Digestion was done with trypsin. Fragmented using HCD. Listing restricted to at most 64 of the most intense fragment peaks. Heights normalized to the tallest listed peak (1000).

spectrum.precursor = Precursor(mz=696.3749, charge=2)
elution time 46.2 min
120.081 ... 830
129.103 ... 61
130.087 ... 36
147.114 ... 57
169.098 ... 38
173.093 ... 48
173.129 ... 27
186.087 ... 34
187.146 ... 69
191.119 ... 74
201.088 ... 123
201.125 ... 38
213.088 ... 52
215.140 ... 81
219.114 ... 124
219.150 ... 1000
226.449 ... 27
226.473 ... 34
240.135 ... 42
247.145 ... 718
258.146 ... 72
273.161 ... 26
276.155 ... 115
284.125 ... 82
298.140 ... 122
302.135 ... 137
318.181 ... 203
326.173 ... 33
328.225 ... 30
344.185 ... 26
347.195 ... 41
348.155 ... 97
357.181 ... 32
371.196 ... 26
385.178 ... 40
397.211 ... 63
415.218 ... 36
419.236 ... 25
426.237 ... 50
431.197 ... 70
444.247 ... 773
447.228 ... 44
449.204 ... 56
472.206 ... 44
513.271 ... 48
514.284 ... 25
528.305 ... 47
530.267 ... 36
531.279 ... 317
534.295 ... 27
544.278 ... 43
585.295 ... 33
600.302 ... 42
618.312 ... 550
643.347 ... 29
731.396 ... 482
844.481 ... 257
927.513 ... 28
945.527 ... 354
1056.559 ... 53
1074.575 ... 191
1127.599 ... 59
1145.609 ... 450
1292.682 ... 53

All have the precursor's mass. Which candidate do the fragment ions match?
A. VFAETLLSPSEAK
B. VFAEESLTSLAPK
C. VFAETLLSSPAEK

Selected: C, VFAETLLSSPAEK.

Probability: 99%
Ion assignments:
120.081	imm(F)
129.103	y1-H2O
130.087	y1-NH3
147.114	y1
169.098	int(PA)
173.093	int(AE-CO)
173.129	int(LS-CO)
187.146	int(TL-CO)
191.119	int(FA-CO)
201.088	int(AE)
201.125	int(LS)
215.140	int(TL)
219.114	int(FA)
219.150	a2
247.145	b2
258.146	y2-H2O
276.155	y2
284.125	int(AET-H2O)
298.140	int(PAE)
302.135	int(AET)
318.181	b3
326.173	int(ETL-H2O)
328.225	int(TLL)
344.185	int(ETL)
347.195	y3
348.155	int(FAE)
415.218	int(AETL)
426.237	y4-H2O
444.247	y4
447.228	b4
449.204	int(FAET)
513.271	y5-H2O
530.267	b5-H2O
531.279	y5
600.302	y6-H2O
618.312	y6
643.347	b6-H2O
731.396	y7
844.481	y8
927.513	y9-H2O
945.527	y9
1056.559	y10-H2O
1074.575	y10
1127.599	y11-H2O
1145.609	y11
1292.682	y12